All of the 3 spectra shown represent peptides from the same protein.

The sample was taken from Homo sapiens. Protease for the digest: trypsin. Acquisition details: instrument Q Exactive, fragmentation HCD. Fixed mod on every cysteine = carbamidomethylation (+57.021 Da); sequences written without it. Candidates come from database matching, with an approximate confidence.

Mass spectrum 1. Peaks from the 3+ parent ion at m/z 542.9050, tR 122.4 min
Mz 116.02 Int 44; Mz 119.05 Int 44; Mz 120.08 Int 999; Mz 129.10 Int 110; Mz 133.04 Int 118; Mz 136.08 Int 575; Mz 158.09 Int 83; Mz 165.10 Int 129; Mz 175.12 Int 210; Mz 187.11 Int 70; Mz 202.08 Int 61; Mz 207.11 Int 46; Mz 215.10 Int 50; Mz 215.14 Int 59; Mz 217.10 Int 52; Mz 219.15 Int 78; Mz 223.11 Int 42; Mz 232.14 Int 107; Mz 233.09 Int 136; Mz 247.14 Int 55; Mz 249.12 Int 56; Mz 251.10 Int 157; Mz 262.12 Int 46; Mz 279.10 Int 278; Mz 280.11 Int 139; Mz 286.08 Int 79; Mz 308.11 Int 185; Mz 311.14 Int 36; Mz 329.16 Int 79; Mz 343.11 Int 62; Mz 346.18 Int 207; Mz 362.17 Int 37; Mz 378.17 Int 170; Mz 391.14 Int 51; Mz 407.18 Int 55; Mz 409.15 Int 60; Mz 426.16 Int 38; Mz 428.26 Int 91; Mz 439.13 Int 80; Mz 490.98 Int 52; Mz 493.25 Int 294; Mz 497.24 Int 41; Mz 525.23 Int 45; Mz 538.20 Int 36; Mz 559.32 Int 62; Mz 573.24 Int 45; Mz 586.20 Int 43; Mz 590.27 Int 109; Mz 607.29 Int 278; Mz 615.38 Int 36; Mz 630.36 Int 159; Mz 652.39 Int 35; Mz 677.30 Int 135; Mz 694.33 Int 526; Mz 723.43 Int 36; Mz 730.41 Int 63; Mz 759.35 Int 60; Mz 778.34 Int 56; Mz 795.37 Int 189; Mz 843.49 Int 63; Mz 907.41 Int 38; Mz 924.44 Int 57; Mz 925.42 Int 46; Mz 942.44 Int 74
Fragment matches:
175.12 y1 +R
232.14 y2 +G
346.18 y3 +N
493.25 y4 +F
607.29 y5 +N
694.33 y6 +S
795.37 y7 +T
942.44 y8 +F
279.10 b2 +YD
378.17 b3 +V
525.23 b4 +F
158.09 y1-NH3
329.16 y3-NH3
590.27 y5-NH3
677.30 y6-NH3
778.34 y7-NH3
924.44 y8-H2O
251.10 a2
497.24 a4
187.11 int. DV-CO
202.08 int. SN
215.10 int. DV
219.15 int. VF-CO
247.14 int. VF
249.12 int. FT
262.12 int. NF
280.11 int. FC-CO
308.11 int. FC
362.17 int. DVF
391.14 int. CFT-H2O
407.18 int. VFC
409.15 int. CFT
120.08 immonium F
133.04 immonium C(cam)
136.08 immonium Y
Sequences that fit:
1. YDVFCFTSNFNGR [99%]

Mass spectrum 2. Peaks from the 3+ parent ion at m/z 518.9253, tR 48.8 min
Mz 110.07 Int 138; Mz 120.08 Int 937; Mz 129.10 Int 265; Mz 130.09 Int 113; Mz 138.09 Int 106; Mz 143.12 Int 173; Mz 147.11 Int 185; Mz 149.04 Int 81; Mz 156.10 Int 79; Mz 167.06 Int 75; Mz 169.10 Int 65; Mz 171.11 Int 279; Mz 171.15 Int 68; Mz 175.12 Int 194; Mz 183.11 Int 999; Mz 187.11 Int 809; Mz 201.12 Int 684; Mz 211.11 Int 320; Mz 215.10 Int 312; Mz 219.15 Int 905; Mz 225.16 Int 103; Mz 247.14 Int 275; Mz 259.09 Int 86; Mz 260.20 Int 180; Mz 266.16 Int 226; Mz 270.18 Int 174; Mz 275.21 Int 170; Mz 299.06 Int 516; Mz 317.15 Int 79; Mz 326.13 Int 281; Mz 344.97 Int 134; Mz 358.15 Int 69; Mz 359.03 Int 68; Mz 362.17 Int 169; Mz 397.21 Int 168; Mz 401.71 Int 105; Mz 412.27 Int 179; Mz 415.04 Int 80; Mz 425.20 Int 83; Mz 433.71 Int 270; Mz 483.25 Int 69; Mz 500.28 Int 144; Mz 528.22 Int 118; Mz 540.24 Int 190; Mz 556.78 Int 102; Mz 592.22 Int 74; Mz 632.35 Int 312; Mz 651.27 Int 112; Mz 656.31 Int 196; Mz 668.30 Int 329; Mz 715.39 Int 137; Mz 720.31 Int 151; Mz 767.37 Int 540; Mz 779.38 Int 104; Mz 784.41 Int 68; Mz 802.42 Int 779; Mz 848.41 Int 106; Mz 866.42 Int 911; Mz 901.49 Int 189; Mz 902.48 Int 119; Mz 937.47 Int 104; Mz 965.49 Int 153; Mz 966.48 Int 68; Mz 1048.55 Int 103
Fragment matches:
147.11 y1 +K
275.21 y2 +K
412.27 y3 +H
632.35 y5 +GY
779.38 y6 +M[Oxidation]
866.42 y7 +S
433.71 y7++
965.49 y8 +V
483.25 y8++
556.78 y9++ +F
129.10 y1-H2O
130.09 y1-NH3
715.39 y6-CH4SO
802.42 y7-CH4SO
848.41 y7-H2O
401.71 y7-CH4SO++
901.49 y8-CH4SO
1048.55 y9-CH4SO
211.11 b2-H2O
326.13 b3-H2O
425.20 b4-H2O
201.12 a2
358.15 int. GYH
362.17 int. DVF
110.07 immonium H
120.08 immonium F
Sequences that fit:
1. EVDVFVSM[Oxidation]GYHKK [99%]
Likely also present: VAVVQYSDR (2+), giving b2 171.11, y1 175.12, b3 270.18, y4 540.24, y5 668.30, y6 767.37, y8 937.47

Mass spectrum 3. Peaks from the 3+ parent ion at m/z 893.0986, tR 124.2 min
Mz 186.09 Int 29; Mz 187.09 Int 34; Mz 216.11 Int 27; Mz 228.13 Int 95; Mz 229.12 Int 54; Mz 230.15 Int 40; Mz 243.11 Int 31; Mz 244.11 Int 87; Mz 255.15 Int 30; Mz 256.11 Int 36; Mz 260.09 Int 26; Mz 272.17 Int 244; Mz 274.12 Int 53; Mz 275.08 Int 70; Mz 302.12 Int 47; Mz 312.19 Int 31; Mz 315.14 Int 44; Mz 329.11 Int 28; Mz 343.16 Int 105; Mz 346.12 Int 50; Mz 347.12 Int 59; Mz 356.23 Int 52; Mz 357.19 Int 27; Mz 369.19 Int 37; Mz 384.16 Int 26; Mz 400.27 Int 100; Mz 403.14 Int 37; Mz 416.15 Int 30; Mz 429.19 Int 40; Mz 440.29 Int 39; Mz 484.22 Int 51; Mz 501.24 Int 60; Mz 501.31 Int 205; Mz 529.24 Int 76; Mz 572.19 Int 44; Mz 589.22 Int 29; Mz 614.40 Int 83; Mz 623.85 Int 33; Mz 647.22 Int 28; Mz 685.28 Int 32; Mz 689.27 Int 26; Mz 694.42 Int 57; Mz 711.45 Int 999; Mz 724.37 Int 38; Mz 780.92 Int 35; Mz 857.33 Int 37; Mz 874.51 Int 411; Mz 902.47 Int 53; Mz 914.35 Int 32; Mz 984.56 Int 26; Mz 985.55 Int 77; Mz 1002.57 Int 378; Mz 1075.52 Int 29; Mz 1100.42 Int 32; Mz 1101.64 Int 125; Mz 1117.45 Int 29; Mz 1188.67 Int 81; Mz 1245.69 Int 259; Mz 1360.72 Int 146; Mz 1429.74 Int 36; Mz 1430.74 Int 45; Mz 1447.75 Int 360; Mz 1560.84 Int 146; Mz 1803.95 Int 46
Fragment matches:
272.17 y2 +PR
400.27 y3 +K
501.31 y4 +T
614.40 y5 +I
711.45 y6 +P
356.23 y6++
874.51 y7 +Y
1002.57 y8 +Q
1101.64 y9 +V
1188.67 y10 +S
1245.69 y11 +G
1360.72 y12 +D
1447.75 y13 +S
724.37 y13++
1560.84 y14 +L
780.92 y14++
1803.95 y16 +GW
902.47 y16++
228.13 b3 +GGL
343.16 b4 +D
529.24 b5 +W
689.27 b6 +C
1117.45 b10
255.15 y2-NH3
694.42 y6-NH3
984.56 y8-H2O
985.55 y8-NH3
1429.74 y13-H2O
1430.74 y13-NH3
857.33 b8-NH3
914.35 b9-NH3
1100.42 b10-NH3
501.24 a5
186.09 int. NA
216.11 int. GW-CO
229.12 int. LD
230.15 int. TK
243.11 int. NAG
244.11 int. GW
260.09 int. SDG
274.12 int. DW-CO
275.08 int. CN
302.12 int. DW
312.19 int. PIT
346.12 int. CNA
347.12 int. WC
357.19 int. GWL
403.14 int. CNAG
429.19 int. NAGW
440.29 int. PITK
Sequences that fit:
1. GGLDWCNAGWLSDGSVQYPITKPR [99%]

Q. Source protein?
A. Hyaluronan and proteoglycan link protein 1 (HAPLN1, P10915).

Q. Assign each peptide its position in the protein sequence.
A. EVDVFVSMGYHKK (91-103), GGLDWCNAGWLSDGSVQYPITKPR (200-223), YDVFCFTSNFNGR (248-260).

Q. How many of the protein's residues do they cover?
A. The protein has 354 residues and they cover 50 of them (14%).